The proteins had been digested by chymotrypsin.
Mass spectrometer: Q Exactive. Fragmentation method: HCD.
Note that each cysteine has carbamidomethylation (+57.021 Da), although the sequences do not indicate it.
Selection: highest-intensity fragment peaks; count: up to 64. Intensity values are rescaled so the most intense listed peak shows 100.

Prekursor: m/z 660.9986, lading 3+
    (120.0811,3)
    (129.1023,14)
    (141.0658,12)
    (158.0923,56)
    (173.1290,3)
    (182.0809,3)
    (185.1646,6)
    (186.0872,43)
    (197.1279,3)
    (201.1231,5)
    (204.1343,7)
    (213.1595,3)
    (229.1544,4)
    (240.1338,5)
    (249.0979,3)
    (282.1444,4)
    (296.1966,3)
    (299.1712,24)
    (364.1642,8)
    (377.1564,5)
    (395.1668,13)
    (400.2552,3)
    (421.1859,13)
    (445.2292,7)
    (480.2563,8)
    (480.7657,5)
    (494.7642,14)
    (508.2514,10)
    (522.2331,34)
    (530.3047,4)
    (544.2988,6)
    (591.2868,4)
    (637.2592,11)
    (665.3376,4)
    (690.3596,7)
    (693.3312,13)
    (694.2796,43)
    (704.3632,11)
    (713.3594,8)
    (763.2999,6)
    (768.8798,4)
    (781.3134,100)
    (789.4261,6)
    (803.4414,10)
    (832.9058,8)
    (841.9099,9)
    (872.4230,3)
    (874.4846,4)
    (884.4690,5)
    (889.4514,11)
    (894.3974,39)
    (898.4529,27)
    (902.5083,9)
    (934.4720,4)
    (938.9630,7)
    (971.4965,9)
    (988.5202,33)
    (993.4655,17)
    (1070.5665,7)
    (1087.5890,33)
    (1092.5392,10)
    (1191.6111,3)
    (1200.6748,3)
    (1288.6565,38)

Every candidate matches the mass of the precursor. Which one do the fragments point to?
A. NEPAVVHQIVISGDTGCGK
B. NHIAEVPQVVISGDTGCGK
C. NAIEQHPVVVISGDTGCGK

Pick C, NAIEQHPVVVISGDTGCGK. b and y ions with a match: 14 for A, 17 for B and 25 for C.

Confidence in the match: 99%
Assignments: 204.1343: y2 | 364.1642: y3 | 421.1859: y4 | 522.2331: y5 | 637.2592: y6 | 694.2796: y7 | 781.3134: y8 | 894.3974: y9 | 993.4655: y10 | 1092.5392: y11 | 1191.6111: y12 | 1288.6565: y13 | 713.3594: y14^2+ | 841.9099: y16^2+ | 898.4529: y17^2+ | 186.0872: b2 | 299.1712: b3 | 693.3312: b6 | 889.4514: b8 | 445.2292: b8^2+ | 988.5202: b9 | 494.7642: b9^2+ | 1087.5890: b10 | 544.2988: b10^2+ | 1200.6748: b11 | 129.1023: y1-H2O | 763.2999: y8-H2O | 768.8798: y15-NH3^2+ | 832.9058: y16-H2O^2+ | 282.1444: b3-NH3 | 872.4230: b8-NH3 | 971.4965: b9-NH3 | 1070.5665: b10-NH3 | 158.0923: a2 | 665.3376: a6 | 173.1290: int(IS-CO) | 185.1646: int(VI-CO) | 197.1279: int(PV) | 201.1231: int(IS) | 213.1595: int(VI) | 296.1966: int(PVV) | 377.1564: int(EQH-H2O) | 395.1668: int(EQH) | 508.2514: int(IEQH)